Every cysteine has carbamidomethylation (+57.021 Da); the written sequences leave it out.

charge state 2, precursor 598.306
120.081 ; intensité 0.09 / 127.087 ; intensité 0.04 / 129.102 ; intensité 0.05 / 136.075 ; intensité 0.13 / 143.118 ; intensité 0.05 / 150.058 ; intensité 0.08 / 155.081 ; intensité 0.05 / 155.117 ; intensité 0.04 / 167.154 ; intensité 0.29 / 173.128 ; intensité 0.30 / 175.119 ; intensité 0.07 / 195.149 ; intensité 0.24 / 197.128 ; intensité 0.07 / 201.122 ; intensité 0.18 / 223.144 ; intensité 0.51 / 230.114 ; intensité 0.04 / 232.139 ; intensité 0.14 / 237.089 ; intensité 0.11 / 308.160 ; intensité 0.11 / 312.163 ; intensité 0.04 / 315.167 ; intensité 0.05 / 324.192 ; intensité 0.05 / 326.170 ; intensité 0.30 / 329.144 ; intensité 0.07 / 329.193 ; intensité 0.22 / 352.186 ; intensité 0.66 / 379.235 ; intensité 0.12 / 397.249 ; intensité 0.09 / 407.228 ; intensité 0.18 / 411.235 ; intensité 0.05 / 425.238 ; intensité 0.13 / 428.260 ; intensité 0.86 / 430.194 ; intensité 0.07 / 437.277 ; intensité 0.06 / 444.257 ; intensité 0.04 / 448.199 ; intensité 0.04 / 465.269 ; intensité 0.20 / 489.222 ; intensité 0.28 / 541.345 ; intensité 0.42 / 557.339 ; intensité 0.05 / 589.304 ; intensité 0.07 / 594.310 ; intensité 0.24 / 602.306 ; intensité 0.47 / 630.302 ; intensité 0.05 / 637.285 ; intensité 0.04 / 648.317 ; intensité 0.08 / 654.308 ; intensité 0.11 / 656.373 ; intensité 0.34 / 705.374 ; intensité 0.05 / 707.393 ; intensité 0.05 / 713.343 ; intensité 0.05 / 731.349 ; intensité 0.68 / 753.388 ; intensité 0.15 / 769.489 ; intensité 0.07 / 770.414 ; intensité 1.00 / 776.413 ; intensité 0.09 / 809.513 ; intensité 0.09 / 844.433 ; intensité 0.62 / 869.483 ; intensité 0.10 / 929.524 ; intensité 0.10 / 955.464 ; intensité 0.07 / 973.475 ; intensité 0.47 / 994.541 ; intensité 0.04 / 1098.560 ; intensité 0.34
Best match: none found

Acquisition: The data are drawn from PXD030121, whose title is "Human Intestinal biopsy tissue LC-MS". The sample was taken from Homo sapiens. Sample conditions: material: colon biopsy tissue; clinical group: severe ulcerative colitis; treatment: none (no infliximab history). The proteins underwent trypsin digestion. Instrument and fragmentation method: Orbitrap Exploris 480, HCD.